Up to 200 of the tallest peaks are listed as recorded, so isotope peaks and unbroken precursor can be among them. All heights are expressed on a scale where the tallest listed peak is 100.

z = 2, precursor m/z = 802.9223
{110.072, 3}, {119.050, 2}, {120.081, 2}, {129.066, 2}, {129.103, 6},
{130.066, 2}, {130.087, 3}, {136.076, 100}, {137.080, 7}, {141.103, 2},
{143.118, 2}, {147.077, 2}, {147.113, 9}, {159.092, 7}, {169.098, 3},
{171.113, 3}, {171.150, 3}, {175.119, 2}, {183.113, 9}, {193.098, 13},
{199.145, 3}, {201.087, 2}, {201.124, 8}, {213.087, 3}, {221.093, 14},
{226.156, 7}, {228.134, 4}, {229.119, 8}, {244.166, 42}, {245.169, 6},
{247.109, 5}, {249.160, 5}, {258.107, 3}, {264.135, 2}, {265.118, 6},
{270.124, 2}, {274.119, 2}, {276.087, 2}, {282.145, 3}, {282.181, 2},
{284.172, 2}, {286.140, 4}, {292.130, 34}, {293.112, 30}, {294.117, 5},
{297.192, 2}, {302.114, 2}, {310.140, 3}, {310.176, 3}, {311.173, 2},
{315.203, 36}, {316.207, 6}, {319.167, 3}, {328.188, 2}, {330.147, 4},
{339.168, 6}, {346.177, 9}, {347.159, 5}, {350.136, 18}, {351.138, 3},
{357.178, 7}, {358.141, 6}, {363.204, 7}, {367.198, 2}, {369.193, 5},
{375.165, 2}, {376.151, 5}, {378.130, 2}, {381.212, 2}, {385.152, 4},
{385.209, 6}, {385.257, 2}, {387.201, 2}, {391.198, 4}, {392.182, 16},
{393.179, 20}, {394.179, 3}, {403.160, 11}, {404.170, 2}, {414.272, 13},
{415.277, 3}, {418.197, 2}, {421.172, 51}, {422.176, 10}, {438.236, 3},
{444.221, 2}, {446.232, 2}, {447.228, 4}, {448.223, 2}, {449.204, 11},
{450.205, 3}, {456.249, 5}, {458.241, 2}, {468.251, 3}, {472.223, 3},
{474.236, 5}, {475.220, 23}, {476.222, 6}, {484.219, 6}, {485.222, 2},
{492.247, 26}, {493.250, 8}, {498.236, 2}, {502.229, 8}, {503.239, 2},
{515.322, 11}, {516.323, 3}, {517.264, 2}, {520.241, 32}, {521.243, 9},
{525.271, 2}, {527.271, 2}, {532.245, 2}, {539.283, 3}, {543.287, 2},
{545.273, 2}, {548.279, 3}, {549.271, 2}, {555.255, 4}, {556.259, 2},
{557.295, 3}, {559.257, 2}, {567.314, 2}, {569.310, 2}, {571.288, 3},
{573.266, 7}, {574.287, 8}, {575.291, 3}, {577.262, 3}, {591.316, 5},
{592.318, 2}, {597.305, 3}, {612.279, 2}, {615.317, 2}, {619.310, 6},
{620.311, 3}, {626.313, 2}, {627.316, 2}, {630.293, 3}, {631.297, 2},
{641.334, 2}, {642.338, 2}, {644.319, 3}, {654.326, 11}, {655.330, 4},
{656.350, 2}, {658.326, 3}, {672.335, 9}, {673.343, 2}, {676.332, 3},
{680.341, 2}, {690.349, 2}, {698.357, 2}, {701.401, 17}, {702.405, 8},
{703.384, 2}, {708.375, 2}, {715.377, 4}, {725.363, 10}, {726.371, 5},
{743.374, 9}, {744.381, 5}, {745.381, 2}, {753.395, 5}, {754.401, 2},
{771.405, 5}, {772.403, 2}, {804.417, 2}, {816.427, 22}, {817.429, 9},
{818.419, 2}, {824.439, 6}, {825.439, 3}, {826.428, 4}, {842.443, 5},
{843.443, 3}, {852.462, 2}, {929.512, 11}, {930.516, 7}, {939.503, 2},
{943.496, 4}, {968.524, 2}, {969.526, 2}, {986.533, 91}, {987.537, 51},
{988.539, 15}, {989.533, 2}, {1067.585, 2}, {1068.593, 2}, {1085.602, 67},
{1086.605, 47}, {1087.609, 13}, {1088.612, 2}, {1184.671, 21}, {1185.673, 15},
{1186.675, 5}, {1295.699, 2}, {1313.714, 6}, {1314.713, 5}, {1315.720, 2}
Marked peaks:
| m/z | ion |
|---|---|
| 147.113 | y1 |
| 244.166 | y2 |
| 315.203 | y3 |
| 414.272 | y4 |
| 515.322 | y5 |
| 701.401 | y6 |
| 816.427 | y7 |
| 929.512 | y8 |
| 986.533 | y9 |
| 1085.602 | y10 |
| 1184.671 | y11 |
| 1313.714 | y12 |
| 129.066 | b2 |
| 292.130 | b3 |
| 421.172 | b4 |
| 520.241 | b5 |
| 619.310 | b6 |
| 676.332 | b7 |
| 129.103 | y1-H2O |
| 130.087 | y1-NH3 |
| 226.156 | y2-H2O |
| 297.192 | y3-H2O |
| 968.524 | y9-H2O |
| 1067.585 | y10-H2O |
| 1295.699 | y12-H2O |
| 274.119 | b3-H2O |
| 403.160 | b4-H2O |
| 502.229 | b5-H2O |
| 658.326 | b7-H2O |
| 771.405 | b8-H2O |
| 264.135 | a3 |
| 393.179 | a4 |
| 492.247 | a5 |
| 591.316 | a6 |
| 141.103 | internal-AP-CO |
| 143.118 | internal-GL-CO |
| 169.098 | internal-AP |
| 171.113 | internal-GL |
| 171.150 | internal-VV-CO |
| 183.113 | internal-TV-H2O |
| 193.098 | internal-GY-CO |
| 199.145 | internal-VV |
| 201.124 | internal-TV |
| 221.093 | internal-GY |
| 229.119 | internal-EV |
| 265.118 | internal-YE-CO |
| 286.140 | internal-GLD |
| 293.112 | internal-YE |
| 302.114 | internal-DW |
| 310.176 | internal-EVV-H2O |
| 328.188 | internal-EVV |
| 350.136 | internal-GYE |
| 369.193 | internal-WTV-H2O |
| 385.209 | internal-EVVG |
| 387.201 | internal-WTV |
| 392.182 | internal-YEV |
| 449.204 | internal-GYEV |
| 458.241 | internal-WTVA |
| 472.223 | internal-GLDW |
| 136.076 | imm Y |
| 159.092 | imm W |
| 137.080 | imm Y M+1 |
| 245.169 | y2 M+1 |
| 294.117 | internal-YE M+1 |
| 316.207 | y3 M+1 |
| 351.138 | internal-GYE M+1 |
| 394.179 | a4 M+1 |
| 415.277 | y4 M+1 |
| 422.176 | b4 M+1 |
| 450.205 | internal-GYEV M+1 |
| 493.250 | a5 M+1 |
| 516.323 | y5 M+1 |
| 521.243 | b5 M+1 |
| 592.318 | a6 M+1 |
| 620.311 | b6 M+1 |
| 702.405 | y6 M+1 |
| 772.403 | b8-H2O M+1 |
| 817.429 | y7 M+1 |
| 930.516 | y8 M+1 |
| 969.526 | y9-H2O M+1 |
| 987.537 | y9 M+1 |
| 988.539 | y9 M+2 |
| 1068.593 | y10-H2O M+1 |
| 1086.605 | y10 M+1 |
| 1087.609 | y10 M+2 |
| 1088.612 | y10 M+3 |
| 1185.673 | y11 M+1 |
| 1186.675 | y11 M+2 |
| 1314.713 | y12 M+1 |
| 1315.720 | y12 M+2 |
Hits:
1. AGYEVVGLDWTVAPK	99%
Elemental formula: C75H113N17O22
Intensity explained: 75%
Bond coverage: 13 of 14
Species: Homo sapiens

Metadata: Sample: Homo sapiens. The fragments were produced by HCD.